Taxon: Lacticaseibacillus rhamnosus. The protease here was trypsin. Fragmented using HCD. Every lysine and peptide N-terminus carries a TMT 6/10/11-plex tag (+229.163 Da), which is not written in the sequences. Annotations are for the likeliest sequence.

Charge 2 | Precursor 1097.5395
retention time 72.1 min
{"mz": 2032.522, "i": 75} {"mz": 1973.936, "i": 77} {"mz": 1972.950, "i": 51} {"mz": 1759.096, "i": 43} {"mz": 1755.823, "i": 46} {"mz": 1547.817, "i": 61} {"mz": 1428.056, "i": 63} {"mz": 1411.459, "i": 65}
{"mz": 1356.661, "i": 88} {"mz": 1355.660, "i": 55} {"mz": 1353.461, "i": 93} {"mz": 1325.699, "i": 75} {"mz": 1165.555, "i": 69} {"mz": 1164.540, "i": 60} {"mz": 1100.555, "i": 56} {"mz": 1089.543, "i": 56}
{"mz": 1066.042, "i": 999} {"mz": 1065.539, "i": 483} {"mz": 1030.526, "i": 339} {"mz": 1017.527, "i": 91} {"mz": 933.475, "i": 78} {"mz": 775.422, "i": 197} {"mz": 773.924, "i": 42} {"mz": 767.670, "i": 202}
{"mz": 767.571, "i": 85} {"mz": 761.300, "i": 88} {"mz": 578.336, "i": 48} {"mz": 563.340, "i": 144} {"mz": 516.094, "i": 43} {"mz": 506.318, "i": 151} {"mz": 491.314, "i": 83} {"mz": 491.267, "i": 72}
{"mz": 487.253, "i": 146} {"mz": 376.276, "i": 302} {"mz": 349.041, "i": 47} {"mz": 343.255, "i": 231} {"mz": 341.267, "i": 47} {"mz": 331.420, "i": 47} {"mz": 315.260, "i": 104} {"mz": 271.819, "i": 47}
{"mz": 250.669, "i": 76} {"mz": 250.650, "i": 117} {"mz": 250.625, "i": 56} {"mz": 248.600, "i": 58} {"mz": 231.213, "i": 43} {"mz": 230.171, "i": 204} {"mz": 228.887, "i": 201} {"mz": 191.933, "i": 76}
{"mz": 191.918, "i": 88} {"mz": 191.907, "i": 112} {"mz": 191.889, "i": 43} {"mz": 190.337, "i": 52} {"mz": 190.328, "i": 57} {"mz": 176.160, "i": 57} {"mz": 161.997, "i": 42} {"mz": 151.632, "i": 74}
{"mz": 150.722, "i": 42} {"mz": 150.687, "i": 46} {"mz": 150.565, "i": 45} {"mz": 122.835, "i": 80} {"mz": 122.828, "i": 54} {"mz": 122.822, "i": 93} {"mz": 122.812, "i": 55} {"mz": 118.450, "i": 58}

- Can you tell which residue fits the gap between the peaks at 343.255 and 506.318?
  The two peaks differ by 163.063; this matches tyrosine (Y), residue mass 163.063.

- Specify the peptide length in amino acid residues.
  The peptide has 16 residues.

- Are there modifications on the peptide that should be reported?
  Yes, specifically oxidation on M9.

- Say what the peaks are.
  intact tag 230.17
a1 315.26
b1 343.26
y1 376.28
b2 506.32
b3 563.34
y3 578.34
b5 775.42
y6 933.48
b8 1017.53
y7 1030.53
p-CH4SO^2 1065.54
p-CH4SO^2 M+1 1066.04
b9-CH4SO 1100.56
y11-CH4SO 1355.66
y11-CH4SO M+1 1356.66

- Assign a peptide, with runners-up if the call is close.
  1) IYGPDGGQM[+15.9949]PPEESDK | 99%

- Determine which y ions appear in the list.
  y1, y3, y6 and y7.

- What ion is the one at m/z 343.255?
  m/z 343.255 corresponds to b1, i.e. the first residue (I), charge 1+.